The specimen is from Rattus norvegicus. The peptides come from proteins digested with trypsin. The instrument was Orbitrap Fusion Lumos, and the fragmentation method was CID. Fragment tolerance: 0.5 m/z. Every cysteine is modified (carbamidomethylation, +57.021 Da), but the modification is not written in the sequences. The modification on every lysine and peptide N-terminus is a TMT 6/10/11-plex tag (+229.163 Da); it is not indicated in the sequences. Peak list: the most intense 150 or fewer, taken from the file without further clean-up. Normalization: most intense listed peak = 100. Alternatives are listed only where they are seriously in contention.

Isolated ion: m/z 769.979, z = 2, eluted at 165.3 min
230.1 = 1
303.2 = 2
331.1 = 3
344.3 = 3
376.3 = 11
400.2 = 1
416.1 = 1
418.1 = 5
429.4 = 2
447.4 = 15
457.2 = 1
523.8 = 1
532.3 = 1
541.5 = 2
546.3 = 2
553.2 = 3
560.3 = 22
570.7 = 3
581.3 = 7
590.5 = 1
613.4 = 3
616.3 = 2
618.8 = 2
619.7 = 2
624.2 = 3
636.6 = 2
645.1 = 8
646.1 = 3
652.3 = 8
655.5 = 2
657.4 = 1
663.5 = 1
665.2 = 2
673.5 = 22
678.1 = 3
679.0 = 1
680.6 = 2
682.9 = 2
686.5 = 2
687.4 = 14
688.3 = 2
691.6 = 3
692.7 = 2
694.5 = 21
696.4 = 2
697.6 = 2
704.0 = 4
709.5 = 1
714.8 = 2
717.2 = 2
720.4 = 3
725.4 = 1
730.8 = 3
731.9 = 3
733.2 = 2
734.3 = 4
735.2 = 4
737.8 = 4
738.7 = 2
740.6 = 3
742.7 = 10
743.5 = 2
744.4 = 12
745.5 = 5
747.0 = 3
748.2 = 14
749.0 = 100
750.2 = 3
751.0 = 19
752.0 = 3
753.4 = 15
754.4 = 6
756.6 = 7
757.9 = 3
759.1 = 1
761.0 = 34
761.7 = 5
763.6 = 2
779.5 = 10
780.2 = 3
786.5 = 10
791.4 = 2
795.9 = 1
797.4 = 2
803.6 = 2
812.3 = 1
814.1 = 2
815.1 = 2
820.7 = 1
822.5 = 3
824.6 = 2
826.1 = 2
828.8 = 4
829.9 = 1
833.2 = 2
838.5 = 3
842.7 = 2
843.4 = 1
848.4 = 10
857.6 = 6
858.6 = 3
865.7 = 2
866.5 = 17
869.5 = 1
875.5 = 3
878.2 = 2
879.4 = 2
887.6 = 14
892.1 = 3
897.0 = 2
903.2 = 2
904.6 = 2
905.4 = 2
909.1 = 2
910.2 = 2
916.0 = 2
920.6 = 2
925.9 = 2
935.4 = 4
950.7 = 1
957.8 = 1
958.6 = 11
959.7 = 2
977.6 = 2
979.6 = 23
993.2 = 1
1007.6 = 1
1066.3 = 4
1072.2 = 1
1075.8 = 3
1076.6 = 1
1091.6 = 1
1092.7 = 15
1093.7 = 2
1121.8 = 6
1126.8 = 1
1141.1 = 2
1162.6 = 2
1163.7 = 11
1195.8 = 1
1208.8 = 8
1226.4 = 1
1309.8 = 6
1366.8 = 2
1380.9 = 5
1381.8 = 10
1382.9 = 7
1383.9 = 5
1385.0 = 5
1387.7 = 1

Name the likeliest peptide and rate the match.
TSYATIILAK, probability 0.99

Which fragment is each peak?
376.3: y1 | 447.4: y2 | 560.3: y3 | 673.5: y4 | 786.5: y5 | 887.6: y6 | 958.6: y7 | 1121.8: y8 | 1208.8: y9 | 581.3: b3 | 652.3: b4 | 753.4: b5 | 866.5: b6 | 979.6: b7 | 1092.7: b8 | 1163.7: b9 | 553.2: a3 | 838.5: a6 | 761.0: parent-H2O++ | 754.4: b5 M+1 | 959.7: y7 M+1 | 1093.7: b8 M+1

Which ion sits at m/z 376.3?
The m/z 376.3 peak is y1, meaning the last residue (K), charge 1+.